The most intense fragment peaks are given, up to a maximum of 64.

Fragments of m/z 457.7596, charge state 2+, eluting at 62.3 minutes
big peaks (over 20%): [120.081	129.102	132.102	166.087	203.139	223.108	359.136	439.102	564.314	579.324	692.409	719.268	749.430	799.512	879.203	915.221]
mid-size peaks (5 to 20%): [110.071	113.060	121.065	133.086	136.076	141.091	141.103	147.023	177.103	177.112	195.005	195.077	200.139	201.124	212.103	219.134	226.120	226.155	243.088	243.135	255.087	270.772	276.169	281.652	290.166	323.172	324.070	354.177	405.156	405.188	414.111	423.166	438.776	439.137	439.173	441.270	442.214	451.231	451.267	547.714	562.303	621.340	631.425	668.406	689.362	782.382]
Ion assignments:
* 166.087 = y1
* 223.108 = y2
* 689.362 = y7
* 226.155 = b2
* 451.267 = b5
* 579.324 = b6
* 290.166 = b6++
* 692.409 = b7
* 749.430 = b8
* 562.303 = b6-NH3
* 281.652 = b6-NH3++
* 226.120 = internal-PGA
* 323.172 = internal-PPGA
* 354.177 = internal-PGAQ
* 451.231 = internal-PPGAQ
* 564.314 = internal-PPGAQL
* 120.081 = imm(F)
Candidate sequences:
  KPPGAQLGF, 99%
Modified residues: none | Calculated mass: 913.5022 Da | Precursor error: +2.7 ppm | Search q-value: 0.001 | Taxon: Homo sapiens | Precursor neutral mass: 913.505 Da | Stretches of unproven order: K1-P2, P3-A5

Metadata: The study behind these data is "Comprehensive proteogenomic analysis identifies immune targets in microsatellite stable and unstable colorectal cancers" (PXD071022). organism=Homo sapiens. Sample conditions: material: primary tumor tissue (colon); clinical group: mucinous adenocarcinoma; extract: HLA class I peptides (W6/32 immunoprecipitation). Prep note: protease digestion skipped. Spectrometer: Orbitrap Ascend.